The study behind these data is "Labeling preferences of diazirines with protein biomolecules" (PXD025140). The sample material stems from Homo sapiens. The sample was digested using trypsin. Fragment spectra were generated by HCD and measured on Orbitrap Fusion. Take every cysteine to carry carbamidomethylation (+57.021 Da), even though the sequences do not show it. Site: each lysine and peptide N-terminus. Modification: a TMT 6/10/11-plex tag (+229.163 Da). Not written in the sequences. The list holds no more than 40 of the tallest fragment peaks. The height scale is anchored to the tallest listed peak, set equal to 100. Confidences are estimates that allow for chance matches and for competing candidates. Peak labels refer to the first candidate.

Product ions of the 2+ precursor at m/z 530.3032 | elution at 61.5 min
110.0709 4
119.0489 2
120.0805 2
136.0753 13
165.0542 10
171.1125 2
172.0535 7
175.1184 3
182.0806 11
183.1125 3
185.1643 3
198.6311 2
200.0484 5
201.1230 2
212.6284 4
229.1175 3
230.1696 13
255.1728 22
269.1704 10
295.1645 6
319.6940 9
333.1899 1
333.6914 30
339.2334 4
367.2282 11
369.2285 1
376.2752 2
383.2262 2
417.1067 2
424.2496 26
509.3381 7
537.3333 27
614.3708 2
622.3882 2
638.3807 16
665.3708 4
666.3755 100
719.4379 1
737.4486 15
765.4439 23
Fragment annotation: 182.0806 -> y1 +Y, 295.1645 -> y2 +I, 367.2282 -> b1 +H, 424.2496 -> b2 +G, 537.3333 -> b3 +L, 666.3755 -> b4 +E, 333.6914 -> b4 2+, 765.4439 -> b5 +V, 383.2262 -> b5 2+, 339.2334 -> a1, 509.3381 -> a3, 638.3807 -> a4, 737.4486 -> a5, 171.1125 -> internal GL, 201.1230 -> internal EV-CO, 229.1175 -> internal EV, 110.0709 -> immonium H, 136.0753 -> immonium Y, 230.1696 -> tag ion
Putative peptide: HGLEVIY
Match probability: 99%
Formula: C47[13C]4H79N10[15N]O13 | Monoisotopic mass: 1058.5963 Da | Precursor error: -4.2 ppm | Backbone bonds with an ion: 6 of 6 | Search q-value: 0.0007 | Termini: one end was not made by the enzyme | Order taken from the database: none